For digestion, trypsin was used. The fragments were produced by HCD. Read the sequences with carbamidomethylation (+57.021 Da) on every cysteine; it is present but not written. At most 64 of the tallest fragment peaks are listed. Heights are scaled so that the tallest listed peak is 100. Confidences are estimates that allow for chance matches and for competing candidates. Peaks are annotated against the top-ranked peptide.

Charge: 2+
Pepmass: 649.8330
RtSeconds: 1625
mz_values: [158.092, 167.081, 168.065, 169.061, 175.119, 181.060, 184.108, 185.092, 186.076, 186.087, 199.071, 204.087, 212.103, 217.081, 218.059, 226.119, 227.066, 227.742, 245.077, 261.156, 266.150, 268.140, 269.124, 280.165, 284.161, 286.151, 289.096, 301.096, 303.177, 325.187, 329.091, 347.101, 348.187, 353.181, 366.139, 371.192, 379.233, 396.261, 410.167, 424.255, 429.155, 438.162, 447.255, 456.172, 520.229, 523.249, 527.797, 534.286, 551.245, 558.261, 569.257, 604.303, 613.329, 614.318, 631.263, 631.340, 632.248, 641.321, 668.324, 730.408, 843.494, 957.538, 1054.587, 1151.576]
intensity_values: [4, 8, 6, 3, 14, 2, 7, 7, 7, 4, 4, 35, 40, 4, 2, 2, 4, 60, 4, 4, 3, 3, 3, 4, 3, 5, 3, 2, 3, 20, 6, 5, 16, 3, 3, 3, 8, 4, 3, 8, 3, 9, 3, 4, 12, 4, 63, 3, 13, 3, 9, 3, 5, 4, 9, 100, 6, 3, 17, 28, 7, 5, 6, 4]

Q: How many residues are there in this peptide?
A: The peptide has 12 residues.

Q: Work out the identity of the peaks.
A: internal PS-H2O at 167.081; internal PN-CO at 184.108; internal PS at 185.092; internal PN at 212.103; a2 at 217.081; b2-H2O at 227.066; b2 at 245.077; y2 at 261.156; internal VPS-H2O at 266.150; internal VPS at 284.161; internal PNL at 325.187; y3 at 348.187; internal PSVS at 371.192; internal PNLV at 424.255; b4-H2O at 438.162; y4 at 447.255; b4 at 456.172; y10^2 at 527.797; y5 at 534.286; b5-H2O at 551.245; b5 at 569.257; y6-H2O at 613.329; y6-NH3 at 614.318; y6 at 631.340; prec-NH3^2 at 641.321; b6 at 668.324; y7 at 730.408; y8 at 843.494; y9 at 957.538; y10 at 1054.587

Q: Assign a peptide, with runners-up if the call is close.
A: EDPNLVPSVSNK - confident

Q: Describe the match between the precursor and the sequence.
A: We calculate m/z 649.8330, so the error is 0.0 ppm.

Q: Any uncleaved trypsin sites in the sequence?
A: Zero.

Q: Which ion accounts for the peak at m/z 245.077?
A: m/z 245.077: b2, the first 2 residues (ED), charge 1+.